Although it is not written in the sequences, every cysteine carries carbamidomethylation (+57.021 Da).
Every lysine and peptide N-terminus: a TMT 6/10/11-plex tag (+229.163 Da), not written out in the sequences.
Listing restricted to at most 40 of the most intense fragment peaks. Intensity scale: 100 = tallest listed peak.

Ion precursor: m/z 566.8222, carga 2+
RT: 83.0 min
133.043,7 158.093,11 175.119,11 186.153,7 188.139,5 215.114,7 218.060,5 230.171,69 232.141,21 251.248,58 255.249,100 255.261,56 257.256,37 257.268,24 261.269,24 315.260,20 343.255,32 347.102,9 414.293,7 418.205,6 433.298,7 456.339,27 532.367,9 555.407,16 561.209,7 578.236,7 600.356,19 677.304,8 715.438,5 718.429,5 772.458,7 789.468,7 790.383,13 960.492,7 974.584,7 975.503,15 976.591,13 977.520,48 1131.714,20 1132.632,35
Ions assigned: imm(C(cam)) (133.043); y1-NH3 (158.093); y1 (175.119); y2-NH3 (215.114); cleaved tag (230.171); y2 (232.141); a1 (315.260); b1 (343.255); int(CGE) (347.102); y4 (418.205); b2 (456.339); b3 (555.407); y5-NH3 (561.209); y5 (578.236); y6 (677.304); b4 (715.438); b5 (772.458); y7 (790.383); precursor (1132.632)
Sequences that fit:
1. LLVCGEGR [99%]
Modified residues: only the fixed ones; Theoretical neutral mass: 1131.6273 Da; Precursor mass error: +2.2 ppm; Organism: Cyprinodon variegatus; Observed mass: 1131.630 Da; Order not shown by the fragments: none
Likely co-fragmented peptide: LAADVGK/2 at m/z 566.36, with b2 (414.293); y2 (433.298); y3 (532.367); b4 (600.356); y5 (718.429); y6 (789.468)

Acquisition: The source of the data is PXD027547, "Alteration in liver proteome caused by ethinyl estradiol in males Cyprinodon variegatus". The sample originates from Cyprinodon variegatus. Sample conditions: run type: fraction series; material: liver; sex: male; TMT mix: 5 ethinyl estradiol 100 ng/L pools and 5 solvent control (DMSO) pools; time: 7 days exposure. Digested with trypsin. The instrument was LTQ Orbitrap Elite.